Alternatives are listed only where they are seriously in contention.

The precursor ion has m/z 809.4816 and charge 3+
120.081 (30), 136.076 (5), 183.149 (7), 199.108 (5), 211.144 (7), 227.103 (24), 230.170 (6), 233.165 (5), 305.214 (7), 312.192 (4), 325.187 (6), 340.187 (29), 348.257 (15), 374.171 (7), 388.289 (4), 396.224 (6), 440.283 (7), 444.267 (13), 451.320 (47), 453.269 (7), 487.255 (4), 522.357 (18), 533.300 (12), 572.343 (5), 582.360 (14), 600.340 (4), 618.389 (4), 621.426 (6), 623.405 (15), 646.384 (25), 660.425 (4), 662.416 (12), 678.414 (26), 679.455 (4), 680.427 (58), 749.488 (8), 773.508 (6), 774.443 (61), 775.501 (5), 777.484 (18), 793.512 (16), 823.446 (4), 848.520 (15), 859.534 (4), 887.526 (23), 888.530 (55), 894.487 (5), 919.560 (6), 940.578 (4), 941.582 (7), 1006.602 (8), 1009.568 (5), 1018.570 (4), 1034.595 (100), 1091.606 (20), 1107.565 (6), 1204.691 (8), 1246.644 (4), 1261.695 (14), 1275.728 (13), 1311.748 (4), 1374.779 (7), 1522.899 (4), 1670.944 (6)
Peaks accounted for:
immonium F	120.081
PE-28 internal	199.108
PE internal	227.103
whole tag	305.214
PEL internal	340.187
FPE internal	374.171
y1	451.320
PELL internal	453.269
LFPE internal	487.255
y2	522.357
b2	533.300
PELLF internal	600.340
a3	618.389
y3	623.405
b3	646.384
y4-18	662.416
y4	680.427
b4	774.443
y5-18	775.501
y5	793.512
a5	859.534
b5	887.526
y6	940.578
a6	1006.602
b6	1034.595
Sequence: (+304.21)-NNLQLFPELLFLGTAK(+304.21) - 99%
Modifications: a TMTpro tag on the N-terminus and a TMTpro tag on K16 | Chemical formula: C102[13C]14H186N22[15N]4O29 | Explained intensity: 59% | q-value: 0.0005 | Protein's organism: Rattus norvegicus

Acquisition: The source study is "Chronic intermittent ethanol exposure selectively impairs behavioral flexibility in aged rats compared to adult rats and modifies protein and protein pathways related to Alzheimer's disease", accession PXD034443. Sample species: Rattus norvegicus. Sample details: material: hippocampus; time: aged (70 weeks old at start); tmt mix: ethanol gavage and water gavage rats; fraction: 21. The digesting enzyme was trypsin. Acquisition was done on Q Exactive HF.